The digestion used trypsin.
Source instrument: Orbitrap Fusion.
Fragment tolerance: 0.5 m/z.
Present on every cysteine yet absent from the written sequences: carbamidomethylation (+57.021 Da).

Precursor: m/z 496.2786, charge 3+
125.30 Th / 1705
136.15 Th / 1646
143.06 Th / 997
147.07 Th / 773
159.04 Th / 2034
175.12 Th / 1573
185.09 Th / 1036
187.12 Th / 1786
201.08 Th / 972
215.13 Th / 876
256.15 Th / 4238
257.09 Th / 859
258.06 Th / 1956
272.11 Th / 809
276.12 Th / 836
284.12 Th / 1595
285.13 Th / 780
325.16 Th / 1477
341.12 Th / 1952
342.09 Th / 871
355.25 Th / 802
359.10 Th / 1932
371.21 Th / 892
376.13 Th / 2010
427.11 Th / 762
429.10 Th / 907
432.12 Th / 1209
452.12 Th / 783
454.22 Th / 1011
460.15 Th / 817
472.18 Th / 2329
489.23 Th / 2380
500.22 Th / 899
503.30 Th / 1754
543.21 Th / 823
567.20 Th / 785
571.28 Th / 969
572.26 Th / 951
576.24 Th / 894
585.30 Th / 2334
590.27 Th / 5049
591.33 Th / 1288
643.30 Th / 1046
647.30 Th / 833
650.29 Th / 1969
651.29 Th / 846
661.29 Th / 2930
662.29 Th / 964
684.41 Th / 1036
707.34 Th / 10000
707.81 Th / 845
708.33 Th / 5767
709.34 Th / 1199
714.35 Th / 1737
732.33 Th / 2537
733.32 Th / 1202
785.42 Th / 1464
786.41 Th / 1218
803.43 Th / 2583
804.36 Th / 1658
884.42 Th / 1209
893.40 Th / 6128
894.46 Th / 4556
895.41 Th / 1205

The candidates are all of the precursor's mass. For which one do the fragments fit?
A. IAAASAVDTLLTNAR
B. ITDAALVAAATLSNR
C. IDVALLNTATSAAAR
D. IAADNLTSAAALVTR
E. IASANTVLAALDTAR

Answer B: ITDAALVAAATLSNR. Matched b and y fragment ions: 4 for A, 12 for B, 5 for C, 6 for D and 4 for E.

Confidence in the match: firm, 99%
Matched peaks: y1 175.12, a2 187.12, b2 215.13, y2-NH3 272.11, y3-NH3 359.10, y3 376.13, y9++ 452.12, b5-H2O 454.22, b5 472.18, y4 489.23, b6-H2O 567.20, b6 585.30, y5 590.27, y5 iso1 591.33, y6-H2O 643.30, y6 661.29, y6 iso1 662.29, b7 684.41, y7 732.33, y7 iso1 733.32, y8 803.43, y8 iso1 804.36